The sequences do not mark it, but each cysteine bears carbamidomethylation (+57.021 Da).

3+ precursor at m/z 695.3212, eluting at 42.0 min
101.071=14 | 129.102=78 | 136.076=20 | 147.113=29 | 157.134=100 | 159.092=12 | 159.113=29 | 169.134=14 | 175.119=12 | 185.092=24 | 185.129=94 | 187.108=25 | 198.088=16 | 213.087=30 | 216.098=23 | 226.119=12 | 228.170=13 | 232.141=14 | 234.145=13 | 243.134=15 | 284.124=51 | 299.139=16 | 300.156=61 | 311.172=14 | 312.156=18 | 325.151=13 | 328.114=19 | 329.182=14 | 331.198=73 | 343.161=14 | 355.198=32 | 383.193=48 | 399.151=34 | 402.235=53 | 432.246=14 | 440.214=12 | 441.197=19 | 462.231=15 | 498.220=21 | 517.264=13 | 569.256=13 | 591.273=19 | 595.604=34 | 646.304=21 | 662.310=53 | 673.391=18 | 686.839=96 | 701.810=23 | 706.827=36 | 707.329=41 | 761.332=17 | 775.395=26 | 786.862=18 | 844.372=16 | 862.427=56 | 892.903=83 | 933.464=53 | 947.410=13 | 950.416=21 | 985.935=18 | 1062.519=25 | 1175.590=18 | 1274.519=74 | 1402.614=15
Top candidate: IADPDAVKPDDWDEDAPSK
Assignment confidence: 99%
Other contenders: -
Modifications: none; Monoisotopic mass: 2082.9382 Da; Share of listed intensity explained: 59%; Bond coverage: 15 of 18; Protein match: Calnexin (Canx, P35564); Taxon: Mus musculus; Precursor neutral mass: 2082.942 Da; Order not shown by the fragments: A6-V7, P9-D11
Assignments:
157.134  a2
185.129  b2
892.903  y16^2+
129.102  y1-H2O
1274.519  y11
331.198  y3
300.156  b3
662.310  b12^2+
402.235  y4
284.124  internal ADP
383.193  internal PDAV
399.151  internal ADPD
595.604  y16^3+
213.087  internal DP
147.113  y1
185.092  internal PS
701.810  y12^2+
646.304  y6
950.416  y17^2+
328.114  internal DPD
985.935  y18^2+
786.862  y14^2+
761.332  y7
844.372  y15^2+
1402.614  y12
228.170  internal VK
517.264  y5
947.410  y8
234.145  y2
159.092  imm W
Likely co-fragmented peptide: QSLEASLAETEGR, 2+, precursor 695.84. Ions: y1 175.119, b2 216.098, y2 232.141, b3 329.182, y4 462.231, y5 591.273, y7 775.395, y8 862.427, y9 933.464, y11 1175.590

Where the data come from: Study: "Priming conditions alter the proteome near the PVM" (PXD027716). organism=Mus musculus. Conditions of this sample: strain: T. gondii ME49 expressing GFP and luciferase; material: bone marrow-derived dendritic cells; treatment: Toxoplasma gondii infection; time: 2 h post-infection. Digestion was done with trypsin. The instrument in this experiment was Q Exactive HF; ions were fragmented by HCD.